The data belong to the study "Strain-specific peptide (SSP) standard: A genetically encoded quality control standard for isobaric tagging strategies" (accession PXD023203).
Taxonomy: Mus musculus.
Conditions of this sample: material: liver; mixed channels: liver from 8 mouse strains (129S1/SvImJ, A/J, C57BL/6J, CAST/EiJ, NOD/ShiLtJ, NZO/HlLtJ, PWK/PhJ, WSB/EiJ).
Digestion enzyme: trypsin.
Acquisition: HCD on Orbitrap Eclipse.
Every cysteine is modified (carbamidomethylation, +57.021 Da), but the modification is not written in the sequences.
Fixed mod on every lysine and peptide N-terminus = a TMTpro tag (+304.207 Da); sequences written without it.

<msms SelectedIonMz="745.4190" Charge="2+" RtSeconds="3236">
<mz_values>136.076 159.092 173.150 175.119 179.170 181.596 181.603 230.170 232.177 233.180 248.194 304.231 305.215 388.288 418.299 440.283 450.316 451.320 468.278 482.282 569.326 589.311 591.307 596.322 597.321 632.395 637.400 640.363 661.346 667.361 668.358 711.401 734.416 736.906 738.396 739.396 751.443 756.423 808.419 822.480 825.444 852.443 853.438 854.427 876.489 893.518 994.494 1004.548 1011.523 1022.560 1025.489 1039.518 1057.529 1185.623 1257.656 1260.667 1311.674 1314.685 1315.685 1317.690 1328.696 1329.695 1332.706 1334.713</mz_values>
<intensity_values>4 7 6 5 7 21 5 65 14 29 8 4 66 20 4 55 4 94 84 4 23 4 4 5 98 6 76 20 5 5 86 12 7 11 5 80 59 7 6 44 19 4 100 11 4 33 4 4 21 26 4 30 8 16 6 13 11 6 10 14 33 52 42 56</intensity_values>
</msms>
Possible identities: {"YEAANWK": "confident"}
Calculated monoisotopic mass: 1488.8222 Da | Share of listed intensity explained: 67% | Bond coverage: 6 of 6 | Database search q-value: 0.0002 | From protein: Proteasome subunit alpha type-6 (Psma6, Q9QUM9) | Protein positions: 96-102 | Measured neutral mass: 1488.823 Da | Order not shown by the fragments: none
Fragment annotation:
y1 +K: 451.320
y2 +W: 637.400
y3 +N: 751.443
y4 +A: 822.480
y5 +A: 893.518
y6 +E: 1022.560
b1 +Y: 468.278
b2 +E: 597.321
b3 +A: 668.358
b4 +A: 739.396
b5 +N: 853.438
b6 +W: 1039.518
y3-NH3: 734.416
y5-NH3: 876.489
y6-H2O: 1004.548
a1: 440.283
a2: 569.326
a3: 640.363
a4: 711.401
a5: 825.444
a6: 1011.523
precursor-NH3 2+: 736.906
immonium Y: 136.076
immonium W: 159.092
tag ion: 305.215